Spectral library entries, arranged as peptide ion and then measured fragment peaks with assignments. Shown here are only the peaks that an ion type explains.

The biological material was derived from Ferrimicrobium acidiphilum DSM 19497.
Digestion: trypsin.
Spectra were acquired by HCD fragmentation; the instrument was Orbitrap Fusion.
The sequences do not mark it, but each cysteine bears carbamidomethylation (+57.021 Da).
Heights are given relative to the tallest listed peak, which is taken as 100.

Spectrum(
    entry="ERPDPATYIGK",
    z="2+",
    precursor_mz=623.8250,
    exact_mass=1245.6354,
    productMz=np.array([129.102, 130.086, 136.075, 147.112, 186.123, 204.134, 269.124, 286.150, 317.218, 375.184, 384.189, 456.714, 480.281, 498.230, 559.303, 614.821, 666.321, 767.367, 902.436, 912.424, 930.431, 961.493, 1015.520, 1043.515, 1100.540]),
    ab=np.array([17, 7, 33, 18, 17, 67, 14, 11, 30, 6, 14, 21, 11, 84, 17, 33, 11, 38, 17, 11, 100, 18, 47, 64, 29]),
    ann=["y1-H2O", "y1-NH3", "Y immonium", "y1", "y2-H2O", "y2", "b2-NH3", "b2", "y3", "b7-H2O(2+)", "b7(2+)", "b8-H2O(2+)", "y4", "b4", "y10(2+)", "precursor-H2O(2+)", "b6", "b7", "a8", "b8-H2O", "b8", "y9", "a9", "b9", "b10"]
)
Chance of being right: 99%